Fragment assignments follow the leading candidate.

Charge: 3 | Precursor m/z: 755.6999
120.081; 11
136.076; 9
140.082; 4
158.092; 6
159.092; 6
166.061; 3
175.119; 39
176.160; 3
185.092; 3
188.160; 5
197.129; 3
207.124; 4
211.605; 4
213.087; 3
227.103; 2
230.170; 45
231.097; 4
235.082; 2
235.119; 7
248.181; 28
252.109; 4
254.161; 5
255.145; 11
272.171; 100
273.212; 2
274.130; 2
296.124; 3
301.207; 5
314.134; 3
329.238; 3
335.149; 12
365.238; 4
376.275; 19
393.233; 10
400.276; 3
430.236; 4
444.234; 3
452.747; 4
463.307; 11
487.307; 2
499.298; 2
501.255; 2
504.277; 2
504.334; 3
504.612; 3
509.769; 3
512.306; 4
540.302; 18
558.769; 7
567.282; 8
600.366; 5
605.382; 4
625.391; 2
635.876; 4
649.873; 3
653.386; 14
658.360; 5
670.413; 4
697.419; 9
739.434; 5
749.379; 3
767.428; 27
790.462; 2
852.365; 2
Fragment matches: {"120.081": "imm F", "136.076": "imm Y", "158.092": "y1-17", "159.092": "imm W", "175.119": "y1", "185.092": "int DP-28", "213.087": "int DP", "230.170": "tag ion", "252.109": "int NH", "254.161": "y2-18", "255.145": "y2-17", "272.171": "y2", "365.238": "a1", "393.233": "b1", "444.234": "b5-17^2", "452.747": "b5^2", "501.255": "b6-17^2", "509.769": "b6^2", "512.306": "a2", "540.302": "b2", "558.769": "b7-17^2", "567.282": "b7^2", "625.391": "a3", "653.386": "b3", "739.434": "a4", "767.428": "b4"}
Plausible peptides:
1. (tmt)-YFLNHNDQTTTWQDPR [0.99]
Elemental formula: C98[13C]4H146N27[15N]O31
Calculated mass: 2264.0813 Da
Matched intensity: 65%
Observed mass: 2264.078 Da

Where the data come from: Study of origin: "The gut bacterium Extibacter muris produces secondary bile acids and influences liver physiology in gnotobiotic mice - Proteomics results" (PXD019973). Sample species: Mus musculus. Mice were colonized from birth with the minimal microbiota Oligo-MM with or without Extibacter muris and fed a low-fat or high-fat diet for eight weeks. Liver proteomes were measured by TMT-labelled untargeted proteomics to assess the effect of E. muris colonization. Sample conditions: material: liver. The sample was digested using trypsin. The data come from Q Exactive HF.